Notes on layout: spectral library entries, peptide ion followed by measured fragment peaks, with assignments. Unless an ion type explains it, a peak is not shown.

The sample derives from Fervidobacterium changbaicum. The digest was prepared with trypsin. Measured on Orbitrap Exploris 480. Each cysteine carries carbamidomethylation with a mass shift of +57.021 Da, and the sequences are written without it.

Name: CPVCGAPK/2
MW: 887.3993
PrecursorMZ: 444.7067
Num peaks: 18
129.102 52 y1-H2O
130.087 11 y1-NH3
133.043 80 a1
147.113 20 y1
226.156 22 y2-H2O
230.096 11 a2
244.166 100 y2
258.091 10 b2
289.096 12 internal-CGA
357.159 31 b3
364.692 46 y7++
372.223 21 y4
435.701 19 prec-H2O++
485.217 22 internal-PVCGA
532.254 62 y5
627.239 16 b6-H2O
631.322 52 y6
728.375 32 y7
Confidence: 99%

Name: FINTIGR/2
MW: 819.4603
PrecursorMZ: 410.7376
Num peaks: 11
120.081 100 imm(F)
175.119 19 y1
232.140 4 y2
233.165 59 a2
261.160 6 b2
328.200 4 y3-NH3
446.273 13 y4
542.303 7 y5-H2O
543.291 12 y5-NH3
560.315 81 y5
673.403 10 y6
Confidence: 98%